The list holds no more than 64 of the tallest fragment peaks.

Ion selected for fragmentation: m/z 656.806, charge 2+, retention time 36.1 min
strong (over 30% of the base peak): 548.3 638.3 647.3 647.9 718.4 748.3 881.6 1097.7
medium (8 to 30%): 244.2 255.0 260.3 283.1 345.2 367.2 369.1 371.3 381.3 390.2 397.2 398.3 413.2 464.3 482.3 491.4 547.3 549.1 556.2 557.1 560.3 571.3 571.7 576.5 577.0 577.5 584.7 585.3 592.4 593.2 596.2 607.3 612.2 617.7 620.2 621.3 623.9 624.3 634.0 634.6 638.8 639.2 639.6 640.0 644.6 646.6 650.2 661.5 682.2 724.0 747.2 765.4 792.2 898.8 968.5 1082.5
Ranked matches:
  TNESYGLGTSQR [near certain]
Modifications: none
Elemental formula: C53H85N17O22
Calculated mass: 1311.6055 Da
Matched intensity: 38%
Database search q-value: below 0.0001
Source protein: Uncharacterized protein (AB1Y20_000095, A0AB34K8Z5)
Location: 224-235
Organism: Prymnesium parvum
Neutral mass: 1311.597 Da
Annotation:
b3	345.2
y3	390.2
y4	491.4
y5	548.3
y5 isotope	549.1
a6	624.3
precursor-H2O++	647.9
y7	718.4
b7-NH3	748.3
b7	765.4
y8	881.6
y9	968.5
y10	1097.7

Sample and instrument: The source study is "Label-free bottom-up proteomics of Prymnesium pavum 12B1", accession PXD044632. The sample originates from Prymnesium parvum. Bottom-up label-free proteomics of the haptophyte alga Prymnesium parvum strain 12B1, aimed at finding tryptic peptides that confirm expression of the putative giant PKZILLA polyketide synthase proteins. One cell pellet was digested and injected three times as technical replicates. The peptides result from digestion with trypsin. Spectra from Orbitrap Fusion, fragmentation method CID. The fragment scans are low resolution (about ±0.5 m/z).